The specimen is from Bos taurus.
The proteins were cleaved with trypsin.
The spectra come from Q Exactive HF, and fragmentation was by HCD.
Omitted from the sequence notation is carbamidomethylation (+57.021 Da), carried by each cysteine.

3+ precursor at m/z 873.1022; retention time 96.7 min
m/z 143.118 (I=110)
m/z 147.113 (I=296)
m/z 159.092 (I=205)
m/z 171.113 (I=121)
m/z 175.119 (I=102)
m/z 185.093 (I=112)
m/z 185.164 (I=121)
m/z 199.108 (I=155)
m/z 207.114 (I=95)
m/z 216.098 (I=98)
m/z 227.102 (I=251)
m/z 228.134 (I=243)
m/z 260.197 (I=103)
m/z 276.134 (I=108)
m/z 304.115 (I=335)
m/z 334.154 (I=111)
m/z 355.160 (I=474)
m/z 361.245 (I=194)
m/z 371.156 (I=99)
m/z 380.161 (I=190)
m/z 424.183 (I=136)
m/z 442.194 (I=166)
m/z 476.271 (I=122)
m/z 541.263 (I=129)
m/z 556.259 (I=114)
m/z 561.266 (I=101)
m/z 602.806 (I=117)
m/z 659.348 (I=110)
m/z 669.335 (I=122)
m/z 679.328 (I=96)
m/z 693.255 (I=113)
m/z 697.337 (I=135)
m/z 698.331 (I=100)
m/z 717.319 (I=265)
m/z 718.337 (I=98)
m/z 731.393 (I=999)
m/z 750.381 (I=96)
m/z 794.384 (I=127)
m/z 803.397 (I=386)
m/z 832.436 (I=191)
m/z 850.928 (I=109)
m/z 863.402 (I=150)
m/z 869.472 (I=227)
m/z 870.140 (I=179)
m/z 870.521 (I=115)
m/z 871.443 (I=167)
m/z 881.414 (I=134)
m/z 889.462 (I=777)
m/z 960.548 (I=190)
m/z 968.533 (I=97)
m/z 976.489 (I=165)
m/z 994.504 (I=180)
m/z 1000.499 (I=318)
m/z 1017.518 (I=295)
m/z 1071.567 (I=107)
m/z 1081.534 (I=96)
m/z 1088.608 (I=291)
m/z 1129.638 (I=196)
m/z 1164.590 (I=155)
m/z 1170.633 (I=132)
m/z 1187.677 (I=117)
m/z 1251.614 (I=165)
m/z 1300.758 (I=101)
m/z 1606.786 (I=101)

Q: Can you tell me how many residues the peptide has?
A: It contains 23 residues.

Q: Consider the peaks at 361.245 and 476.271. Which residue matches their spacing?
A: Taking the difference yields 115.026, in agreement with aspartate (D), residue mass 115.027.

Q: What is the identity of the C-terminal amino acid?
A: K (lysine).

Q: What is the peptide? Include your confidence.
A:
1. YSFWLTTIPEQSFQGTPSADTLK [99%]

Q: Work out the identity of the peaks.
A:
ion	m/z
y(1)	147.113
y(2)	260.197
y(3)	361.245
y(4)	476.271
y(7)	731.393
y(8)	832.436
y(9)	889.462
y(10)	1017.518
y(11)	1164.590
y(12)	1251.614
y(15)(2+)	803.397
b(5)	697.337
y(9)-H2O	871.443
y(10)-NH3	1000.499
y(15)-H2O(2+)	794.384
y(16)-H2O(2+)	850.928
b(3)-H2O	380.161
b(5)-H2O	679.328
b(7)-H2O	881.414
b(8)-H2O	994.504
a(5)	669.335
int. TP-CO	171.113
int. PS	185.093
int. TP	199.108
int. QS	216.098
int. PE	227.102
int. FQ	276.134
int. FW	334.154
int. PEQ	355.160
int. PSAD	371.156
int. PEQS	442.194
int. PEQSFQ	717.319
immonium W	159.092

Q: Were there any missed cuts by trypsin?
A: No, none.

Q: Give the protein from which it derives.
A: Collagen alpha-2(IV) chain (COL4A2, Q7SIB3), residues 187 to 209.

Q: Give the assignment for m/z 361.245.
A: m/z 361.245, ion y(3), the last 3 residues (TLK), charge 1+.

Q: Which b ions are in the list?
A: b5.